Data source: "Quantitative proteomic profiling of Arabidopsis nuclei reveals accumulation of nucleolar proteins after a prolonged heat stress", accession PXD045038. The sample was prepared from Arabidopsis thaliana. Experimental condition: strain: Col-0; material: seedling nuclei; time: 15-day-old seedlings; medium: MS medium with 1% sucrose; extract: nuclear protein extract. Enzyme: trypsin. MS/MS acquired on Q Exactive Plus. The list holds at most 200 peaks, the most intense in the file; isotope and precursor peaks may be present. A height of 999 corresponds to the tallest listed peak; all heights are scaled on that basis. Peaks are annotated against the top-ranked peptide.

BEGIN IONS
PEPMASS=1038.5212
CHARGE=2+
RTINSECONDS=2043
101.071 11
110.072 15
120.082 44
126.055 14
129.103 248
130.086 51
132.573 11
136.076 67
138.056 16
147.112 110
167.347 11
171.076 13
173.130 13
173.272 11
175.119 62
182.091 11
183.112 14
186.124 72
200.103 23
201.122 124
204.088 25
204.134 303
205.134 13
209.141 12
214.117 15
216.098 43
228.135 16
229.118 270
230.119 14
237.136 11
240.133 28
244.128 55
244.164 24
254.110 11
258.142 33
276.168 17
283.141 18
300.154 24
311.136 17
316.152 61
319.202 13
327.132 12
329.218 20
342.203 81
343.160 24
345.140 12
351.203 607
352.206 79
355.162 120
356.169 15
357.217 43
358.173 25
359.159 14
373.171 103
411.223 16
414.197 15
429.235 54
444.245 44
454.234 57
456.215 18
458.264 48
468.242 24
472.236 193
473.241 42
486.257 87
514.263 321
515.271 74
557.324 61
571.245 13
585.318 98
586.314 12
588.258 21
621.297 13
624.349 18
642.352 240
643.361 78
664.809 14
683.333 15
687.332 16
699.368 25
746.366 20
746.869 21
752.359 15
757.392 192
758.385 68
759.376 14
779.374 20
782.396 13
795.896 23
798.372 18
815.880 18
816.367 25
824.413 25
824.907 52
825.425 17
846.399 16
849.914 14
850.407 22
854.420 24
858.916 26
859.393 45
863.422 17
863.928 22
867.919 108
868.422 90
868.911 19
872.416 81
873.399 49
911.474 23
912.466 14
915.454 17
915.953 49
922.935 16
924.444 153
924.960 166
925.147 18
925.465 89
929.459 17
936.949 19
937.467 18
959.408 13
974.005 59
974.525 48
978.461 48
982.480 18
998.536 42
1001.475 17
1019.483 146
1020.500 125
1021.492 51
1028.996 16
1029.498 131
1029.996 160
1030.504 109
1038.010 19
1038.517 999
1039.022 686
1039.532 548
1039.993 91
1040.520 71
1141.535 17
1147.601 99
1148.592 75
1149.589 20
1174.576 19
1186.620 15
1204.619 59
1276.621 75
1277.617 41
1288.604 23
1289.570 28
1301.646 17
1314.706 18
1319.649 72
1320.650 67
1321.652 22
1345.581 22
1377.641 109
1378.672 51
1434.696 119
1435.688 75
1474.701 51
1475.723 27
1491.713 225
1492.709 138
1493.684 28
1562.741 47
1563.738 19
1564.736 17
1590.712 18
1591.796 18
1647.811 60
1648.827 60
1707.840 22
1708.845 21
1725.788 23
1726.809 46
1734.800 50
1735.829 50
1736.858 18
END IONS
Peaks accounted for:
147.11	y1 +K
204.13	y2 +G
351.20	y3 +F
514.26	y4 +Y
642.35	y5 +K
757.39	y6 +D
872.42	y7 +D
1019.48	y8 +F
1276.62	y10 +EK
1491.71	y12 +NT
746.37	y12(2+)
795.90	y13(2+) +V
1647.81	y14 +G
824.41	y14(2+)
867.92	y15(2+) +S
229.12	b2 +ID
342.20	b3 +I
429.24	b4 +S
486.26	b5 +G
585.32	b6 +V
699.37	b7 +N
929.46	b9 +TE
1204.62	b11 +KF
1319.65	b12 +D
1434.70	b13 +D
863.42	b15(2+) +KY
936.95	b16(2+) +F
129.10	y1-H2O
130.09	y1-NH3
186.12	y2-H2O
854.42	y7-H2O
1001.48	y8-H2O
1474.70	y12-NH3
815.88	y14-NH3(2+)
858.92	y15-H2O(2+)
859.39	y15-NH3(2+)
915.45	y16-H2O(2+)
915.95	y16-NH3(2+)
411.22	b4-H2O
468.24	b5-H2O
782.40	b8-H2O
1040.52	b10-NH3
1186.62	b11-H2O
1301.65	b12-H2O
1707.84	b15-H2O
201.12	a2
458.26	a5
1029.50	parent-H2O(2+)
1038.52	parent(2+)
214.12	VN internal
216.10	NT internal
244.13	DK internal
316.15	DIS internal
327.13	NTE-H2O internal
345.14	NTE internal
358.17	SGVN internal
359.16	DDK internal
373.17	DISG internal
120.08	imm. F
136.08	imm. Y
352.21	y3 iso1
515.27	y4 iso1
643.36	y5 iso1
746.87	y12(2+) iso1
863.93	b15(2+) iso1
868.42	y15(2+) iso1
1030.00	parent-H2O(2+) iso1
1030.50	parent-H2O(2+) iso2
1039.02	parent(2+) iso1
1039.53	parent(2+) iso2
1277.62	y10 iso1
1320.65	b12 iso1
1321.65	b12 iso2
1435.69	b13 iso1
1492.71	y12 iso1
1648.83	y14 iso1
1708.85	b15-H2O iso1
Hits:
  IDISGVNTEKFDDKYFGK | confident
Formula: C94H142N22O31
Error: +3.2 ppm
Backbone bonds with an ion: 16 of 17
Neutral mass: 2075.028 Da
Order taken from the database: I1-D2